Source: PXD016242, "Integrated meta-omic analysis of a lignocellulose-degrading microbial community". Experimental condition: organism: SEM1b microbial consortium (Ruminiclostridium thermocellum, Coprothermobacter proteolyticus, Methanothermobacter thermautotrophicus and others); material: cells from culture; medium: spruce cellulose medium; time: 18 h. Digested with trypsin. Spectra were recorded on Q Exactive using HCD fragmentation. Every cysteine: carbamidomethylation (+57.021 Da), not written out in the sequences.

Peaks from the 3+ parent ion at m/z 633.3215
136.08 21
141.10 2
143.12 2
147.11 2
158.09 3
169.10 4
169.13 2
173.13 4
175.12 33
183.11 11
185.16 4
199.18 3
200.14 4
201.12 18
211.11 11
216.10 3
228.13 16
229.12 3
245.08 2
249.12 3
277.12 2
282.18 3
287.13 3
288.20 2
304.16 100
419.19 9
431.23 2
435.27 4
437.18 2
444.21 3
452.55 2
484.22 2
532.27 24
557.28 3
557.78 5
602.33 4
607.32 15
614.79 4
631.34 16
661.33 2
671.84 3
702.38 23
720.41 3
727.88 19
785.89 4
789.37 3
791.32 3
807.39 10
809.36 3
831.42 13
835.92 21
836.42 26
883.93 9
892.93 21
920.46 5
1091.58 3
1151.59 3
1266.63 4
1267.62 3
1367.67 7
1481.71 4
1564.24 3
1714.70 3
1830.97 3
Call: LNTDIIDIFEAVIDER with a sodium ion in place of a proton (+21.982 Da) (unlocalised) [fairly high, 90%]
Marked peaks: y2 = 304.16 | y1 = 175.12 | y14++ iso1 = 836.42 | y4 = 532.27 | y6 = 702.38 | y15++ = 892.93 | y14++ = 835.92 | y12++ = 727.88 | int(DI-CO) = 201.12 | y5 = 631.34 | b2 = 228.13 | y7 = 831.42 | b2-NH3 = 211.11 | b7 = 807.39 | y15-H2O++ = 883.93 | y3 = 419.19 | y10++ = 614.79 | a2 = 200.14 | b11 = 1267.62 | y9 = 1091.58 | int(DI) = 229.12 | b7-H2O = 789.37 | b4 = 444.21 | int(FE-CO) = 249.12 | y1-NH3 = 158.09 | y2-NH3 = 287.13 | int(NT) = 216.10 | int(FE) = 277.12 | int(DE) = 245.08